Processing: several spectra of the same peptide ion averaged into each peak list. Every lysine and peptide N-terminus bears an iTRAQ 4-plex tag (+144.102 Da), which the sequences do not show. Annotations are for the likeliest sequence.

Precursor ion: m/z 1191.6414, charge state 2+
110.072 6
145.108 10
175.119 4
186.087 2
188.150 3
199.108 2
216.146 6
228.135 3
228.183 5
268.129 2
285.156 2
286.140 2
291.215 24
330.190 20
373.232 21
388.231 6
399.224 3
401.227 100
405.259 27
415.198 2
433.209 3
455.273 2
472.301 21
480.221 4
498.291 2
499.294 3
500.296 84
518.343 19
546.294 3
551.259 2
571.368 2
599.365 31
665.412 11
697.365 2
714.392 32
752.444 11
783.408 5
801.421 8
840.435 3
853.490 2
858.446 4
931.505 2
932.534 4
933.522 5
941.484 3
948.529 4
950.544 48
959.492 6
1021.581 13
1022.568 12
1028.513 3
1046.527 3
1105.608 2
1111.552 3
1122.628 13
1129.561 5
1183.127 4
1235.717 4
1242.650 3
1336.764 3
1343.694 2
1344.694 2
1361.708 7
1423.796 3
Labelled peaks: 291.215 [y(1) +K] | 405.259 [y(2) +N] | 518.343 [y(3) +L] | 665.412 [y(4) +F] | 752.444 [y(5) +S] | 853.490 [y(6) +T] | 950.544 [y(7) +P] | 1021.581 [y(8) +A] | 1122.628 [y(9) +T] | 1235.717 [y(10) +I] | 1336.764 [y(11) +T] | 1423.796 [y(12) +S] | 216.146 [b(1) +A] | 330.190 [b(2) +N] | 401.227 [b(3) +A] | 500.296 [b(4) +V] | 599.365 [b(5) +V] | 714.392 [b(6) +D] | 801.421 [b(7) +S] | 858.446 [b(8) +G] | 959.492 [b(9) +T] | 1046.527 [b(10) +S] | 1361.708 [b(13) +TIT] | 388.231 [y(2)-NH3] | 932.534 [y(7)-H2O] | 933.522 [y(7)-NH3] | 1105.608 [y(9)-NH3] | 697.365 [b(6)-NH3] | 783.408 [b(7)-H2O] | 840.435 [b(8)-H2O] | 941.484 [b(9)-H2O] | 1028.513 [b(10)-H2O] | 1129.561 [b(11)-H2O] | 1242.650 [b(12)-H2O] | 1343.694 [b(13)-H2O] | 188.150 [a(1)] | 373.232 [a(3)] | 472.301 [a(4)] | 571.368 [a(5)] | 931.505 [a(9)] | 1183.127 [precursor-NH3++] | 186.087 [internal-NA] | 199.108 [internal-PT] | 228.135 [internal-LN] | 268.129 [internal-PTS-H2O] | 285.156 [internal-NAV] | 286.140 [internal-PTS] | 433.209 [internal-PTSF] | 546.294 [internal-PTSFL] | 145.108 [whole tag] | 1022.568 [y(8) isotope] | 1344.694 [b(13)-H2O isotope]
ID: ANAVVDSGTSTITAPTSFLNK
Posterior probability: 99%
Runners-up: none in contention
Modified residues: only the fixed ones; Molecular formula: C98[13C]6H172N26[15N]2O35; Theoretical neutral mass: 2381.2682 Da; From protein: Plasmepsin IV (PMIV, Q8IM16)

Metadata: Sample from Plasmodium falciparum. Fragmented by HCD.